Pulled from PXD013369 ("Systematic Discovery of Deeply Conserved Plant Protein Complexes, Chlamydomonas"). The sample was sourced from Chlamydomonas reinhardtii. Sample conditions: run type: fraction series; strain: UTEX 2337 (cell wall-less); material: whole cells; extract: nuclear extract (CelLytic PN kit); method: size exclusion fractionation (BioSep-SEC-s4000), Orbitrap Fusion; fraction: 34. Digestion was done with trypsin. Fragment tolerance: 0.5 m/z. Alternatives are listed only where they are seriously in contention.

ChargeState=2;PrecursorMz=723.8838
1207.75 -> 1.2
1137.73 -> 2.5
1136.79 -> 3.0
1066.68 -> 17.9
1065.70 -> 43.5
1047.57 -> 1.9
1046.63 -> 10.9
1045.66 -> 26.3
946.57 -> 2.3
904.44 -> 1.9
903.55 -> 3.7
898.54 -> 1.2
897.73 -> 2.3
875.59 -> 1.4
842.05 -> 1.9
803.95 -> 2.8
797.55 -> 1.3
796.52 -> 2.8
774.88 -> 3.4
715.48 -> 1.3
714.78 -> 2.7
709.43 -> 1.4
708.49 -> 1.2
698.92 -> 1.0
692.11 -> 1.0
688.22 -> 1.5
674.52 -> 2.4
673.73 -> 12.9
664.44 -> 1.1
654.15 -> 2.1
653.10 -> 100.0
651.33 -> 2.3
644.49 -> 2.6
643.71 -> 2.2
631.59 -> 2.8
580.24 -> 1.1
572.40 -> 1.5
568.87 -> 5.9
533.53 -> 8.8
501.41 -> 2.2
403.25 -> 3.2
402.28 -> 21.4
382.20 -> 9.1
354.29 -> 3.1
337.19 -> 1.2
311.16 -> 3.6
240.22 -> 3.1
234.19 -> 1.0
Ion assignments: 234.19 = y2 | 402.28 = y4 | 501.41 = y5 | 572.40 = y6 | 796.52 = y8 | 1065.70 = y11 | 533.53 = y11^2+ | 1136.79 = y12 | 568.87 = y12^2+ | 653.10 = y14^2+ | 240.22 = b3 | 311.16 = b4 | 382.20 = b5 | 651.33 = b8 | 946.57 = b11 | 1045.66 = b12 | 354.29 = a5 | 403.25 = y4 isotope | 797.55 = y8 isotope | 1046.63 = b12 isotope | 1066.68 = y11 isotope | 1137.73 = y12 isotope
Best candidate: AAPAAPTASHAVPASK
Reliability: firm, 99%
Modifications: none
Monoisotopic mass: 1445.7627 Da
Precursor mass error: -6.7 ppm
Bond coverage: 9 of 15
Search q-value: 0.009
Protein: Uncharacterized protein (CHLRE_03g182450v5, A8JH65)
Location: 31-46
Organism: Chlamydomonas reinhardtii
Precursor neutral mass: 1445.753 Da
Peptide ends: one end was not made by the enzyme
Order not fixed by the main ion series: P6-A8, S9-H10, P13-A14, S15-K16